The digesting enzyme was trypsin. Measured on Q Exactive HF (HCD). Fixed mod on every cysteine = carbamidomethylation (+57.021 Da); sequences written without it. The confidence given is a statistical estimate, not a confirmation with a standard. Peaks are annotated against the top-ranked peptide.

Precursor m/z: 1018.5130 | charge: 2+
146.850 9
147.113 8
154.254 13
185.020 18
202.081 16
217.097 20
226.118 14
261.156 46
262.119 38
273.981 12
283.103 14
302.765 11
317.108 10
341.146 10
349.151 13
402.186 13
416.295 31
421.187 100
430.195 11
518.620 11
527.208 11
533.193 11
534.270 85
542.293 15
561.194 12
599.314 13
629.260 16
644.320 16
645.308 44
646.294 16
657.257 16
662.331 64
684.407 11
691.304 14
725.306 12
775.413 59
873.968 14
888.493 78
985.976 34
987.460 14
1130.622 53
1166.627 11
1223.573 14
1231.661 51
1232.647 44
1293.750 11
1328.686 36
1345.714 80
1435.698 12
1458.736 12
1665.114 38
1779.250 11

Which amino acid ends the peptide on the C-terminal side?
K, lysine.

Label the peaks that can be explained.
y3 = 421.187, y4 = 534.270, y11 = 1345.714, y7 = 888.493, y5 = 662.331, y6 = 775.413, y9 = 1130.622, y10 = 1231.661, y2 = 261.156, y5-NH3 = 645.308, b2 = 262.119, y11-NH3 = 1328.686, int NS = 202.081, b6 = 691.304, b3 = 349.151, b5-NH3 = 561.194, int SDNL = 430.195, int NSD = 317.108, y1 = 147.113

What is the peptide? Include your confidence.
FNSDNLNTLELLQLCNK [99%]

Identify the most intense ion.
Ion y3 is the peak at m/z 421.187: the last 3 residues (CNK), charge 1+.

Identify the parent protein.
Large ribosomal subunit protein mL53 (Q95S87), residues 101 to 117 (other genes whose proteins hold it: 1).